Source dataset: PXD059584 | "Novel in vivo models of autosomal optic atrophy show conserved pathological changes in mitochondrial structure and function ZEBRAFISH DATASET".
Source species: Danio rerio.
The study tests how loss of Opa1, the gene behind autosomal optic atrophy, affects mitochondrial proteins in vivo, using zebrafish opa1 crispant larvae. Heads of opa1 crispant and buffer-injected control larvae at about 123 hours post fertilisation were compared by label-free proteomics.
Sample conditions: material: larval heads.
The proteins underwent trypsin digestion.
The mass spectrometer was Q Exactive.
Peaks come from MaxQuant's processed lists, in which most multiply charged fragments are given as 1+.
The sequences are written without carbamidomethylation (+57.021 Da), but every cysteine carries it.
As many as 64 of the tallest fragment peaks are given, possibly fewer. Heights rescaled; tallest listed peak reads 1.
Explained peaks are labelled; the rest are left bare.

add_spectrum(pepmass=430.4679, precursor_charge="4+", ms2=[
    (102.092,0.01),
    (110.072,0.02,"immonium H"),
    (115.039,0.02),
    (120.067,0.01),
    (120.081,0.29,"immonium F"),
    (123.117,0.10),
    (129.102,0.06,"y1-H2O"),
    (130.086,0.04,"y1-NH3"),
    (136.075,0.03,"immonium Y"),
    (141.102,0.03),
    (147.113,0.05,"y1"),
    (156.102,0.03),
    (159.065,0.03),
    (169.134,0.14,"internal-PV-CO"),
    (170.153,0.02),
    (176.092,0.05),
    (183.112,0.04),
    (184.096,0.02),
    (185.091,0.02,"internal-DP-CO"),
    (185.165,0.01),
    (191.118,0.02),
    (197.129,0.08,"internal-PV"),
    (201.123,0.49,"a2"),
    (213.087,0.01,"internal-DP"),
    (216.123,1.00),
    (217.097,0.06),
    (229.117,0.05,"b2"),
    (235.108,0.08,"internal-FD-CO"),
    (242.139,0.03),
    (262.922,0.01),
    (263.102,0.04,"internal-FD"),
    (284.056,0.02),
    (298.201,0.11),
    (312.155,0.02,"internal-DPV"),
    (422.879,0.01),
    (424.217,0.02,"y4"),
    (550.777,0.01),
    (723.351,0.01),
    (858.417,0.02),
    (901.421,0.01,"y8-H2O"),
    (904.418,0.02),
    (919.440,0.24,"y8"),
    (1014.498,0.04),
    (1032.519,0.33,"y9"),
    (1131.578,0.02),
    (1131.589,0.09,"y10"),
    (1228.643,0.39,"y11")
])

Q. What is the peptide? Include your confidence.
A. DLFDPVISDRHGGYK (0.99)

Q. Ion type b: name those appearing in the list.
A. b2.